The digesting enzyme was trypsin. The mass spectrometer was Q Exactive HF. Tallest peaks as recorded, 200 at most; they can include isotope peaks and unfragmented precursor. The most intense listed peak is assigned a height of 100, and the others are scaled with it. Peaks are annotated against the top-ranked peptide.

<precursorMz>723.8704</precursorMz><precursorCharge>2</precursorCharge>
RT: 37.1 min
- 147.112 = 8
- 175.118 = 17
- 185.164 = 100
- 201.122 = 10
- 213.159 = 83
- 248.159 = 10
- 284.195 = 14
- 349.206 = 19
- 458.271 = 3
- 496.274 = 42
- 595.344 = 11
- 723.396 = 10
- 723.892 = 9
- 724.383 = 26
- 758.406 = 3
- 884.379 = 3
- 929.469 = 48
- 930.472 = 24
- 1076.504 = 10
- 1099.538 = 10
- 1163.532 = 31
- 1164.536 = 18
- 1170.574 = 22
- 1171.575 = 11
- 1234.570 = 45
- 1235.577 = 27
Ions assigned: y1 at 147.112, y2 at 248.159, y3 at 349.206, y4 at 496.274, y5 at 595.344, y6 at 758.406, y8 at 929.469, y9 at 1076.504, y10 at 1163.532, y11 at 1234.570, b2 at 213.159, b3 at 284.195, y10-64 at 1099.538, y11-64 at 1170.574, a2 at 185.164, y8 M+1 at 930.472, y10 M+1 at 1164.536, y11-64 M+1 at 1171.575, y11 M+1 at 1235.577
Likeliest peptide: VLASM[Oxidation]GNYVFTTK
Probability: 0.99
Modifications: oxidation on M5
Precursor error: +2.6 ppm
Explained intensity: 87%
Bonds covered: 10 of 12
Residues whose order the peaks leave open: V1-L2, G6-N7